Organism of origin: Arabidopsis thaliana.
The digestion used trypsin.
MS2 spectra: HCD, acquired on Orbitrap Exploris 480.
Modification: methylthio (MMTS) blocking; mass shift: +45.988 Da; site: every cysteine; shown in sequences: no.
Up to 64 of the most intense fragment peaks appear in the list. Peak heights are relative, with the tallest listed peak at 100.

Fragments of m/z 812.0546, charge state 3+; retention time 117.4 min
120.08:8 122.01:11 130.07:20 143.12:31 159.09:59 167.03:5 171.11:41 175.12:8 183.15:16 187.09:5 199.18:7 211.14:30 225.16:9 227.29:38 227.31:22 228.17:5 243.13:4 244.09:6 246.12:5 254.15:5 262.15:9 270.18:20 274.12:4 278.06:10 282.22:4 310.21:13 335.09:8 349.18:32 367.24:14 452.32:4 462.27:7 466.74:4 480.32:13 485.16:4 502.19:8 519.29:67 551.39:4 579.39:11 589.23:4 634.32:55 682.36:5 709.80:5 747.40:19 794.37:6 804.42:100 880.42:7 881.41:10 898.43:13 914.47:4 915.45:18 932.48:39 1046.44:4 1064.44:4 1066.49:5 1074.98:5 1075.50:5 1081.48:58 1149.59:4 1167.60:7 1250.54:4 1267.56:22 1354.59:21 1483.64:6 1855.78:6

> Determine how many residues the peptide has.
Residue count: 23.

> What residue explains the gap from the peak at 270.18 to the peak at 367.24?
The difference is 97.06, which corresponds to proline (P), residue mass 97.05.

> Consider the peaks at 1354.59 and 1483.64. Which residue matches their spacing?
The two peaks differ by 129.05; this matches glutamate (E), residue mass 129.04.

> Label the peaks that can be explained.
y1 = 175.12, y2 = 262.15, y3 = 349.18, y4 = 462.27, y5 = 519.29, y6 = 634.32, y7 = 747.40, y8 = 804.42, y9 = 932.48, y9++ = 466.74, y10 = 1081.48, y11 = 1267.56, y12 = 1354.59, y13 = 1483.64, y17 = 1855.78, b2 = 171.11, b3 = 270.18, b4 = 367.24, b5 = 480.32, b6 = 579.39, b12 = 1167.60, y9-H2O = 914.47, y9-NH3 = 915.45, y11-NH3 = 1250.54, b12-H2O = 1149.59, a2 = 143.12, a5 = 452.32, a6 = 551.39, internal PL-CO = 183.15, internal PL = 211.14, internal NE = 244.09, internal SW-CO = 246.12, internal SW = 274.12, internal CQ = 278.06, internal LVP = 310.21, internal CQG = 335.09, imm W = 159.09

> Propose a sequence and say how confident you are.
GLVPLVGSNNESWCQGLDGLSSR
How sure: confident, 99%